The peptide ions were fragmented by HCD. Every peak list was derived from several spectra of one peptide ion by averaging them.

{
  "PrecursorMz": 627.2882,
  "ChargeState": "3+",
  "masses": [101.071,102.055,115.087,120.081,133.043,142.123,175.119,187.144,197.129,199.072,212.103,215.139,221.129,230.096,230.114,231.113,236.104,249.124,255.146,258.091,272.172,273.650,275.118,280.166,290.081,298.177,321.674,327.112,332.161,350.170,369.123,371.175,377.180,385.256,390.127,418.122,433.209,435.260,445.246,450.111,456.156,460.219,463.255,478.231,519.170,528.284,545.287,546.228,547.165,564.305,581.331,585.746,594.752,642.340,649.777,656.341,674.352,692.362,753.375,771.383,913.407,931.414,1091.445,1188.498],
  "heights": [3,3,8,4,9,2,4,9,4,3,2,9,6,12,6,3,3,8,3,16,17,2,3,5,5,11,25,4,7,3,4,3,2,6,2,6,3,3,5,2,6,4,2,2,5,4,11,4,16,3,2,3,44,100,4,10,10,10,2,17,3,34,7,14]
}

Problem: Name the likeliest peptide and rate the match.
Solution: LTTFTQPC(+57.02)C(+57.02)EPC(+57.02)LPR [secure, 99%]

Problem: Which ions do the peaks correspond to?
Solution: Imm-Q (101.07); Imm-E (102.06); Imm-F (120.08); Imm-C(cam) (133.04); y(1)+ (175.12); a(2)+ (187.14); b(2)-H2O+ (197.13); int TQ-H2O (212.10); b(2)+ (215.14); int TF-CO (221.13); int PC(+57.02)-CO (230.10); int TQ (230.11); int TF-H2O (231.11); int TF (249.12); y(2)-NH3+ (255.15); int PC(+57.02) (258.09); y(2)+ (272.17); int C(+57.02)E (290.08); b(3)-H2O+ (298.18); y(5)++ (321.67); int TTF-H2O (332.16); int TTF (350.17); int PC(+57.02)L (371.18); int FTQ (377.18); y(3)+ (385.26); int PC(+57.02)C(+57.02) (418.12); a(4)+ (435.26); b(4)-H2O+ (445.25); int C(+57.02)C(+57.02)E (450.11); b(4)+ (463.26); int TFTQ (478.23); y(4)+ (545.29); y(8)++ (546.23); int PC(+57.02)C(+57.02)E (547.17); b(5)+ (564.31); y(9)-H2O++ (585.75); y(9)++ (594.75); y(5)+ (642.34); y(10)-H2O++ (649.78); b(6)-H2O+ (674.35); b(6)+ (692.36); y(6)-H2O+ (753.38); y(6)+ (771.38); y(7)-H2O+ (913.41); y(7)+ (931.41); y(8)+ (1091.45); y(9)+ (1188.50)

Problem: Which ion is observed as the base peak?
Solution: Ion: y(5)+. m/z: 642.340. Corresponds to the last 5 residues (PCLPR), charge 1+.